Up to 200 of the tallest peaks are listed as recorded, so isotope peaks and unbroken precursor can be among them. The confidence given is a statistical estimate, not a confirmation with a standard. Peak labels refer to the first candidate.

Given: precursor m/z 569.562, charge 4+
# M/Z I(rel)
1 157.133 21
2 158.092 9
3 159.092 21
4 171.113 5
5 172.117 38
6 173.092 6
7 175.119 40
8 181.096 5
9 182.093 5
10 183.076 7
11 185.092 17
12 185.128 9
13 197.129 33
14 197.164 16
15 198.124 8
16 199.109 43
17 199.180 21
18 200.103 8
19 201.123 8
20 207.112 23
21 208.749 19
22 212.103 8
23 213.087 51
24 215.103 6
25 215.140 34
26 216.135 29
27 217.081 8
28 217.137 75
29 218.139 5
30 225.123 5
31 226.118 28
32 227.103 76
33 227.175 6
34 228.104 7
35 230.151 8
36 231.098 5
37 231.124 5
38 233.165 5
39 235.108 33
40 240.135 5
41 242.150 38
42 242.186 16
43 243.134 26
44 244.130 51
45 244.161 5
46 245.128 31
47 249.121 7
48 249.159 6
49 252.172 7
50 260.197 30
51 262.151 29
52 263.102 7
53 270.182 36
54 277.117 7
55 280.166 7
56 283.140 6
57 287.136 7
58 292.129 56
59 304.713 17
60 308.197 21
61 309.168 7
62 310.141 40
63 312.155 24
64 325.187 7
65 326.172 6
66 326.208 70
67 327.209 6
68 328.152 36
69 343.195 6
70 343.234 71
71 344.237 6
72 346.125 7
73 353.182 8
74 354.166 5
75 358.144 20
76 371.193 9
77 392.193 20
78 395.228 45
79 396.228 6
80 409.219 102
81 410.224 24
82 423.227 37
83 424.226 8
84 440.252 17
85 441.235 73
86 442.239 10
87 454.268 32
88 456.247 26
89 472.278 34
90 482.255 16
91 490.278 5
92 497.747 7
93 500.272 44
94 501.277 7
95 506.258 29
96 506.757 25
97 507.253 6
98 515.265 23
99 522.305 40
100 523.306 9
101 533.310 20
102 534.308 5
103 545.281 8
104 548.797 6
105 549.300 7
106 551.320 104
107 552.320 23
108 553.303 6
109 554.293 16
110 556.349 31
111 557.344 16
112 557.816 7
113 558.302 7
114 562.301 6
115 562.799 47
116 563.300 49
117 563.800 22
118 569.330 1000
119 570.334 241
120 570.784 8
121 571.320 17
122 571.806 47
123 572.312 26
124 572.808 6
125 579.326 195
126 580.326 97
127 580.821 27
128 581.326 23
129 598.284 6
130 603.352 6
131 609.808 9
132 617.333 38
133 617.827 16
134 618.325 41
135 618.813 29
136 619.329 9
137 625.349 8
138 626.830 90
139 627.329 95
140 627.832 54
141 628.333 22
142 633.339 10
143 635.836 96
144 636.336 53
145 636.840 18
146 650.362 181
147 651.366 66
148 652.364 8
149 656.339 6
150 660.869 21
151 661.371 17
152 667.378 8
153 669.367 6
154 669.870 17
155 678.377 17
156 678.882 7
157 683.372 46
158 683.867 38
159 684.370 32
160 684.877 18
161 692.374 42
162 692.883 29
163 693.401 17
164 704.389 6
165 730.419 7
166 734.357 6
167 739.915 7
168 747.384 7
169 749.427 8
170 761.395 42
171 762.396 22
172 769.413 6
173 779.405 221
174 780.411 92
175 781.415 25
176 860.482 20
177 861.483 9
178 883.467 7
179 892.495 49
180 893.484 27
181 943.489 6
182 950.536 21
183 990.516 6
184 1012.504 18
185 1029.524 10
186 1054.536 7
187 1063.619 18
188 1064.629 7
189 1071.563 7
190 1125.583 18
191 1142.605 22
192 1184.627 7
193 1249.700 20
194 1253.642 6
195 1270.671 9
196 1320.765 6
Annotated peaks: 158.092 [y1-NH3], 171.113 [int. GL], 175.119 [y1], 182.093 [b2-H2O], 183.076 [b2-NH3], 199.180 [int. IL-CO], 200.103 [b2], 201.123 [int. LS], 207.112 [int. FS-CO], 215.140 [int. EL-CO], 216.135 [int. KD-CO], 217.081 [int. SE], 225.123 [int. EL-H2O], 227.175 [int. IL], 235.108 [int. FS], 242.150 [int. LQ], 243.134 [int. EL], 244.130 [int. KD], 262.151 [y2], 346.125 [int. SEE], 353.182 [int. ELQ-H2O], 371.193 [int. ELQ], 392.193 [y3-NH3], 409.219 [y3], 410.224 [y3 M+1], 506.258 [b9-H2O++], 506.757 [b9-H2O++ M+1], 515.265 [b9++], 522.305 [y4], 523.306 [y4 M+1], 554.293 [b5-NH3], 562.301 [y5-NH3], 562.799 [b10-H2O++], 563.300 [b10-H2O++ M+1], 563.800 [b10-H2O++ M+2], 571.320 [b5], 571.806 [b10++], 572.312 [b10++ M+1], 579.326 [y5], 580.326 [y5 M+1], 581.326 [y5 M+2], 626.830 [b11-H2O++], 627.329 [b11-NH3++], 627.832 [b11-NH3++ M+1], 628.333 [b11-NH3++ M+2], 633.339 [y6-NH3], 635.836 [b11++], 636.336 [b11++ M+1], 636.840 [b11++ M+2], 650.362 [y6], 651.366 [y6 M+1], 652.364 [y6 M+2], 667.378 [b6-NH3], 683.372 [b12-H2O++], 692.374 [b12++], 739.915 [b13-H2O++], 761.395 [y7-H2O], 762.396 [y7-H2O M+1], 779.405 [y7], 780.411 [y7 M+1], 781.415 [y7 M+2], 892.495 [y8], 1012.504 [b9-NH3], 1029.524 [b9], 1125.583 [b10-NH3], 1142.605 [b10], 1253.642 [b11-NH3], 1270.671 [b11]
First choice: QAKKDLSEELQILEAGLFSR - 99%
Elemental formula: C100H167N27O33; Theoretical neutral mass: 2274.2220 Da; Backbone bonds with an ion: 13 of 19; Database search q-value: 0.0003; Neutral mass: 2274.219 Da; Order not shown by the fragments: Q1-A2, K3-D5, L6-E9

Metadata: Proteolytic enzyme: trypsin. The spectra come from Q Exactive, and fragmentation was by HCD.